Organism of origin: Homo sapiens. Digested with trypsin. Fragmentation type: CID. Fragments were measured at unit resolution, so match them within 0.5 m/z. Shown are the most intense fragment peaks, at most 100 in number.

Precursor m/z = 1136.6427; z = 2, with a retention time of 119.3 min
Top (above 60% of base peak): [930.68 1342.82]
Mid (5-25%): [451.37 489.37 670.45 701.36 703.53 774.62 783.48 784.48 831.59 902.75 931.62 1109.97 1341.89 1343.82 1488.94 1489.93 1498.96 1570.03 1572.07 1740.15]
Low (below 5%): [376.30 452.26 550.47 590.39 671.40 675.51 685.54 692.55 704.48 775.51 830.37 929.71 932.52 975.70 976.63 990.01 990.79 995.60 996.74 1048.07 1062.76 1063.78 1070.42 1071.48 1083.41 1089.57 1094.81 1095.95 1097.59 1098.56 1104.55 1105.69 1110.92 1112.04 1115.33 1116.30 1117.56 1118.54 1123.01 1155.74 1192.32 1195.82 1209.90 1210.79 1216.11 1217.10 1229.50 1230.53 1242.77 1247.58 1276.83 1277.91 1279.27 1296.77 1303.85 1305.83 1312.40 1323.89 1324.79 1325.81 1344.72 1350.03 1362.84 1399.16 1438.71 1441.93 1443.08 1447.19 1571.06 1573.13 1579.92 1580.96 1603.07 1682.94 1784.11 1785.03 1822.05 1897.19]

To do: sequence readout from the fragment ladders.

The precursor ion at m/z 1136.6427 carries charge 2+, so its neutral mass is 2271.271 Da.

y series, C-terminal residue first, counted from water plus a proton (19.018):
y1 451.37: +432.35 = K(+304.21)
y2 550.47: +99.10 = V
y? 701.36: +150.89 = an unread stretch
y? 1117.56: +416.20 = an unread stretch
y? 1342.82: +225.26 = a mass that would fit P + Q
y? 1441.93: +99.11 = V
y? 1498.96: +57.03 = G
y? 1570.03: +71.07 = A
y? 1682.94: +112.91 = L/I
y? 1784.11: +101.17 = T
y? 1897.19: +113.08 = L/I
Subtracting the last y ion from MH+: 375.09 = A with the terminal +304.21

b series, reading in from the N-terminus, initial value a proton (1.007):
b1 376.30: +375.29 = A with the terminal +304.21
b2 489.37: +113.07 = L/I
b3 590.39: +101.02 = T
b4 703.53: +113.14 = L/I
b5 774.62: +71.09 = A
b6 831.59: +56.97 = G
b7 930.68: +99.09 = V
b9 1155.74: +225.06 = a mass that would fit P + Q
b10 1242.77: +87.03 = S
b11 1341.89: +99.12 = V
b12 1443.08: +101.19 = T
b13 1572.07: +128.99 = E
b15 1822.05: +249.98 = a mass that would fit H + L/I, or S + Y
Mass difference, last b ion to MH+ minus H2O: 432.22 = K(+304.21)

Reading, N- to C-terminus: [TMTpro]-ALTLAGV[gap 225.06]SVTE[gap 150.89]VK[TMTpro] (unresolved stretches are given as masses). Leu and Ile weigh the same, so both are written L.

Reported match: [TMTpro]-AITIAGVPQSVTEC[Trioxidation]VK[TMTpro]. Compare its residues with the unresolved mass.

225.06 Da is PQ, whose residues add up to 225.111.
150.89 Da is C[Trioxidation], whose residues add up to 150.994.
Whole peptide: calculated 2271.264 Da, measured 2271.271.

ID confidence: good
Peak annotations: b1 at 376.30 | y1 at 451.37 | y1 isotope at 452.26 | b2 at 489.37 | y2 at 550.47 | b3 at 590.39 | a4 at 675.51 | b4-H2O at 685.54 | y3 at 701.36 | b4 at 703.53 | b4 isotope at 704.48 | b5 at 774.62 | b5 isotope at 775.51 | b6 at 831.59 | a7 at 902.75 | b7 at 930.68 | y7 at 1117.56 | y7 isotope at 1118.54 | b9 at 1155.74 | b10 at 1242.77 | b11-H2O at 1323.89 | b11 at 1341.89 | y9 at 1342.82 | y9 isotope at 1343.82 | y10 at 1441.93 | b12 at 1443.08 | y11 at 1498.96 | y12 at 1570.03 | y12 isotope at 1571.06 | b13 at 1572.07 | b13 isotope at 1573.13 | y13 at 1682.94 | y14 at 1784.11 | y14 isotope at 1785.03 | b15 at 1822.05 | y15 at 1897.19